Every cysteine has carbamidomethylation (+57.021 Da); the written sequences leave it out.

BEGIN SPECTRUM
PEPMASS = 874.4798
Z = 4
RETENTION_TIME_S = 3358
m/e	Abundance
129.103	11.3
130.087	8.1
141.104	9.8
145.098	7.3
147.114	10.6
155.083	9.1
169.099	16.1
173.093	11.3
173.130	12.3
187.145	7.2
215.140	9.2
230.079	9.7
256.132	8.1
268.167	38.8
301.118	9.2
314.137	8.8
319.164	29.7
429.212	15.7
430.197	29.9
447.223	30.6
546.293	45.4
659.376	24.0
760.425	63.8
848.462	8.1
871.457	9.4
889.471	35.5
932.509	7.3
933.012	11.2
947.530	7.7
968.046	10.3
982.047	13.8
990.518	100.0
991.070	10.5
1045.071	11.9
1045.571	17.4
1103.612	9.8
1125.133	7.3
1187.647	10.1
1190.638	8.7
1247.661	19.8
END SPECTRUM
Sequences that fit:
#1 ATLPASSFRLSWLRLGHSPAVGSITETLVQGDK (good, 90%)
Monoisotopic mass: 3493.8682 Da | Matched intensity: 84% | Cleavages seen: 13 of 32 | Protein: Leucine-rich repeat transmembrane protein FLRT1 (FLRT1, Q9NZU1) | Measured neutral mass: 3493.890 Da | Order not shown by the fragments: A1-T2, L3-H17, S18-V21, G31-D32
Annotation:
m/z 129.103: y1-H2O
m/z 130.087: y1-NH3
m/z 141.104: internal-PA-CO
m/z 145.098: a2
m/z 147.114: y1
m/z 155.083: b2-H2O
m/z 169.099: internal-PA
m/z 173.093: b2
m/z 187.145: internal-TL-CO
m/z 215.140: internal-TL
m/z 256.132: internal-PAS
m/z 268.167: b3-H2O
m/z 301.118: internal-QGD
m/z 319.164: y3
m/z 429.212: y4-H2O
m/z 430.197: y4-NH3
m/z 447.223: y4
m/z 546.293: y5
m/z 659.376: y6
m/z 760.425: y7
m/z 871.457: y8-H2O
m/z 889.471: y8
m/z 947.530: b17²⁺
m/z 982.047: b18-H2O²⁺
m/z 990.518: y9
m/z 1103.612: y10
m/z 1187.647: b23-H2O²⁺
m/z 1190.638: y11
m/z 1247.661: y12

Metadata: Derived from Homo sapiens. Digestion of the proteins employed trypsin. Fragmentation method: HCD.